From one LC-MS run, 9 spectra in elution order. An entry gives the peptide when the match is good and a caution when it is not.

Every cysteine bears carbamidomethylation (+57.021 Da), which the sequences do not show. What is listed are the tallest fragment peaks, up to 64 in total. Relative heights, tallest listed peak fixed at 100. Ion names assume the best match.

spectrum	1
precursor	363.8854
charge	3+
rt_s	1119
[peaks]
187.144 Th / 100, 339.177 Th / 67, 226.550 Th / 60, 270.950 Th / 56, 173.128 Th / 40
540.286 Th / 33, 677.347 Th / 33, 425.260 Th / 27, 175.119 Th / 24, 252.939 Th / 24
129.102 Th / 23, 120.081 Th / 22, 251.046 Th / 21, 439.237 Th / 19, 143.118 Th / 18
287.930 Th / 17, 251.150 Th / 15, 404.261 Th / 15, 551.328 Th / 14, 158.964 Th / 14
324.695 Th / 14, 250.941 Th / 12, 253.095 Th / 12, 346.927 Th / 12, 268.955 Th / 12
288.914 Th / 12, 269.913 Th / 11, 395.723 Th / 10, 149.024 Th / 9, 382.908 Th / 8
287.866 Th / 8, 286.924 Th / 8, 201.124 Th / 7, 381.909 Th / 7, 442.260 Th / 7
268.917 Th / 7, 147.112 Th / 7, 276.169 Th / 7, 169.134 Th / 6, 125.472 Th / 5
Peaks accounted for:
- y1 +K, 147.112
- y3 +TR, 404.261
- y4 +F, 551.328
- y4(2+), 276.169
- y5(2+) +P, 324.695
- b4, 442.260
- y1-H2O, 129.102
- imm(F), 120.081
Shortlist:
  KVVDPFTRK [0.90]
Matched intensity: 13%

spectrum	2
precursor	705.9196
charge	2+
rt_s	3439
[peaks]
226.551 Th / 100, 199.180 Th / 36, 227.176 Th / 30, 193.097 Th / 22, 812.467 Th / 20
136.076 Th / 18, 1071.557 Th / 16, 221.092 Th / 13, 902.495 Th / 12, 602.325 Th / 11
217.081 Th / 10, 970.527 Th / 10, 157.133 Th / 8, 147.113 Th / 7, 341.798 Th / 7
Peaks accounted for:
- y1 +K, 147.113
- y5, 602.325
- y7 +PL, 812.467
- y9 +GT, 970.527
- b2 +LL, 227.176
- a2, 199.180
Shortlist:
  LLITGTPLQNNVK [0.90]
Matched intensity: 36%

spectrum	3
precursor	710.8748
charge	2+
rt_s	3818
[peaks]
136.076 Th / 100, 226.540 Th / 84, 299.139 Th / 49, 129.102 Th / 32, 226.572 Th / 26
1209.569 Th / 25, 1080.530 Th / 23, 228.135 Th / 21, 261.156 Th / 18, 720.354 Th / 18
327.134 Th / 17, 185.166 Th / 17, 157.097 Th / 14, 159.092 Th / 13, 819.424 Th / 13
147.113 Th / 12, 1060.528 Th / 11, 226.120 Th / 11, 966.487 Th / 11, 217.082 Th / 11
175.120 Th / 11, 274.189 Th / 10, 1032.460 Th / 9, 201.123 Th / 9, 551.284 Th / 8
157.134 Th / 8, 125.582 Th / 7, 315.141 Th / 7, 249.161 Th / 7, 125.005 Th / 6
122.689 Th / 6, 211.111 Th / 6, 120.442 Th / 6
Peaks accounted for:
- y1 +R, 175.120
- y2 +V, 274.189
- y6, 720.354
- y7 +V, 819.424
- y8 +F, 966.487
- y9 +N, 1080.530
- b2 +GV, 157.097
- b3 +A, 228.135
- a2, 129.102
Shortlist:
  GVAINFVTTEDVR [0.99]
Matched intensity: 24%

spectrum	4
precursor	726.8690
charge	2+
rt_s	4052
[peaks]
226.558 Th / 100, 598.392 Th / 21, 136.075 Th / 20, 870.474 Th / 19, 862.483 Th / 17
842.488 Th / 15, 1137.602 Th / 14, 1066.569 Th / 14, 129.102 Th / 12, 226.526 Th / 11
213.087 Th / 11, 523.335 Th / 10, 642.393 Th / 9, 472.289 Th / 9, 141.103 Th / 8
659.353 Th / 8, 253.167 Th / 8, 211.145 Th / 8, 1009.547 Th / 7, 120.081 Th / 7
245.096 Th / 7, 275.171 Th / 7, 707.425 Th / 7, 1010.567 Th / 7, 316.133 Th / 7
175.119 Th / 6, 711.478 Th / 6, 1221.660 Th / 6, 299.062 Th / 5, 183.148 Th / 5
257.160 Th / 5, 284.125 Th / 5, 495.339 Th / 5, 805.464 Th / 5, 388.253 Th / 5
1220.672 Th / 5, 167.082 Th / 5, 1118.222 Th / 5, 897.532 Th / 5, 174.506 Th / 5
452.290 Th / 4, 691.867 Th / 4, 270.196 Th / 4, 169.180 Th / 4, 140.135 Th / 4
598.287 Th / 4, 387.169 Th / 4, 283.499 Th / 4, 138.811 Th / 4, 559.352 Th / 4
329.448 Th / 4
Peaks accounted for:
- y1 +R, 175.119
- y4 +PLS, 472.289
- y6 +GL, 642.393
- y7 +Y, 805.464
- y8 +G, 862.483
- y9 +F, 1009.547
- y10 +G, 1066.569
- y11 +A, 1137.602
- b3 +APM(+15.99), 316.133
- b4 +A, 387.169
- a2, 141.103
- imm(F), 120.081
- imm(Y), 136.075
Shortlist:
  APM(+15.99)AGFGYGLPLSR [0.99]
Matched intensity: 26%

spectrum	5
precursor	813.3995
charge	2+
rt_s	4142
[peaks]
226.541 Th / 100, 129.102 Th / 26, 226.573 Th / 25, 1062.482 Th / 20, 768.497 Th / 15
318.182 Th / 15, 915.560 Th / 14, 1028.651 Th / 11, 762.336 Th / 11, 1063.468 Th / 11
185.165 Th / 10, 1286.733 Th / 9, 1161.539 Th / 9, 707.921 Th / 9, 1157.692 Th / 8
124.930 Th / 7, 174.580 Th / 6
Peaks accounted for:
- y8, 762.336
- y12, 1062.482
- y13 +V, 1161.539
- b3 +GFL, 318.182
Shortlist:
  GFLFVGSGVSGGEEGAR [0.90]
Matched intensity: 18%
Protein: 6-phosphogluconate dehydrogenase, decarboxylating (FOMPIDRAFT_1021897, S8G1G7)
Position in protein: 122-138

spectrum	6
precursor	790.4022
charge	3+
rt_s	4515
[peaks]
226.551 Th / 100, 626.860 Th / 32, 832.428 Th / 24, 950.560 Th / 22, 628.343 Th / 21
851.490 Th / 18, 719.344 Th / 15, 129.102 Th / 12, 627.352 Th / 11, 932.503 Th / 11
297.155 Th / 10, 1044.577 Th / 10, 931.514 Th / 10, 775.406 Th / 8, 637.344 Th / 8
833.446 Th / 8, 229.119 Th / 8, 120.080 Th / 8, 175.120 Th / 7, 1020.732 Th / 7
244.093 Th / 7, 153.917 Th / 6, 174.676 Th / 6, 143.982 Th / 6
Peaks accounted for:
- y1 +R, 175.120
- y6, 628.343
- y7 +F, 775.406
- b6, 719.344
- b7 +I, 832.428
- b9 +VL, 1044.577
- imm(F), 120.080
Shortlist:
  RDLYGNIVLSGGTTM(+15.99)FPGIADR [0.90]
Matched intensity: 25%

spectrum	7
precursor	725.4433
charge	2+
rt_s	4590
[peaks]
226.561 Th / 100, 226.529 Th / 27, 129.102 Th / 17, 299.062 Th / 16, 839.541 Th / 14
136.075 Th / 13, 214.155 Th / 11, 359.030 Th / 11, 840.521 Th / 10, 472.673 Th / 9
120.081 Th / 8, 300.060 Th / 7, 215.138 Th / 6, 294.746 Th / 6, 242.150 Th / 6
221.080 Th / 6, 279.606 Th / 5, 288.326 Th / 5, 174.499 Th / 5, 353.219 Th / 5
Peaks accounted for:
- y8, 839.541
- b2 +QL, 242.150
- y1-H2O, 129.102
- a2, 214.155
Shortlist:
  QLGVNVPVILVGNK [0.60]

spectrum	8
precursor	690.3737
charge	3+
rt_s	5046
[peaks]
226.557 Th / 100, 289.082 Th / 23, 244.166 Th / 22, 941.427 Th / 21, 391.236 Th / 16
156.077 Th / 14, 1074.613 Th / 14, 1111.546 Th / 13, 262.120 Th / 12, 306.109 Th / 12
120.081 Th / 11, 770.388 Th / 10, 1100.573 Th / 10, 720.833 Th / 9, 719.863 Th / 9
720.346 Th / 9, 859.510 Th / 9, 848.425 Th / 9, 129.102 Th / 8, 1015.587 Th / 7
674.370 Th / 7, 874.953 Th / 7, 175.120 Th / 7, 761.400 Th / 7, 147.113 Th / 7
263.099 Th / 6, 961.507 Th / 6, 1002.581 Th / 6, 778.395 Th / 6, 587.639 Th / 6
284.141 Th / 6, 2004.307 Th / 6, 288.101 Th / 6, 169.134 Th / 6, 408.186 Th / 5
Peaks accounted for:
- y1 +K, 147.113
- y3 +LM, 391.236
- y9, 859.510
- y11 +GV, 1015.587
- b9, 941.427
- b11 +IG, 1111.546
- y1-H2O, 129.102
Shortlist:
  RGEPVTADDIGVGGALAVLMK [0.90]
Matched intensity: 19%

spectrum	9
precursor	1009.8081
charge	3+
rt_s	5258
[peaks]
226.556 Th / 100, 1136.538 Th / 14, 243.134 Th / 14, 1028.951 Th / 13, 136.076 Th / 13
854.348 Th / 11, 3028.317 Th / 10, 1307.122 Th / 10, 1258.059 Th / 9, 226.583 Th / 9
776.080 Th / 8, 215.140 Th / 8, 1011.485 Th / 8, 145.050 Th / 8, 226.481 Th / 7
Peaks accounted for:
- y6, 854.348
- y17(2+), 1028.951
- y22(2+), 1307.122
- b2 +LE, 243.134
- a2, 215.140
- imm(Y), 136.076
Shortlist:
  LETAVNETISWLDSAQEASKEEYEER [0.60]

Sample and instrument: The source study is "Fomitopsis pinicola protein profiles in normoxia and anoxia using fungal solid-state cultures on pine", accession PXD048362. Origin (species): Fomitopsis pinicola. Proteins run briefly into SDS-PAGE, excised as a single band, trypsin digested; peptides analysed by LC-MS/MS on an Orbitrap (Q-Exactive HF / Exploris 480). Proteins were proteolysed with trypsin. Instrument for these spectra: Orbitrap Exploris 480.